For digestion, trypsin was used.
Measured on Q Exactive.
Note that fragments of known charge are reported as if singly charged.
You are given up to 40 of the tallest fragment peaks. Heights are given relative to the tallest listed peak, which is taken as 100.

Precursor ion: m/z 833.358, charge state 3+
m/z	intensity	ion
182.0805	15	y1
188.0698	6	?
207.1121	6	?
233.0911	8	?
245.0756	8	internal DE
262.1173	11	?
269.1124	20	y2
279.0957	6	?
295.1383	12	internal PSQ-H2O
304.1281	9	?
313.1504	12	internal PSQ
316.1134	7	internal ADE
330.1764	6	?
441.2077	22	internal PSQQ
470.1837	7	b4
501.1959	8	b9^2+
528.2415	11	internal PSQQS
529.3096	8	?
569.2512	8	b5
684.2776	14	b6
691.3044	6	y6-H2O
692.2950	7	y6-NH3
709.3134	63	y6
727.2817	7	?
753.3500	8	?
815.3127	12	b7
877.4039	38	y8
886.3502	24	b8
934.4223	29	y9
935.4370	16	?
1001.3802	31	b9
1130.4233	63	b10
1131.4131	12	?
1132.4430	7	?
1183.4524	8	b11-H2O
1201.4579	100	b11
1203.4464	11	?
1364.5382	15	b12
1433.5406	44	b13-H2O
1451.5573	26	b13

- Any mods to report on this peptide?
  Modifications to report: none.

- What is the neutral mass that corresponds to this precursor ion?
  2497.052 Da, the result of (m/z minus 1.00728) times 3.

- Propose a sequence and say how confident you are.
  NSMHVDMADEAYSIGPAPSQQSY - 0.99

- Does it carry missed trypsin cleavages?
  There are none.

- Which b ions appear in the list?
  b4, b5, b6, b7, b8, b9, b10, b11, b12 and b13.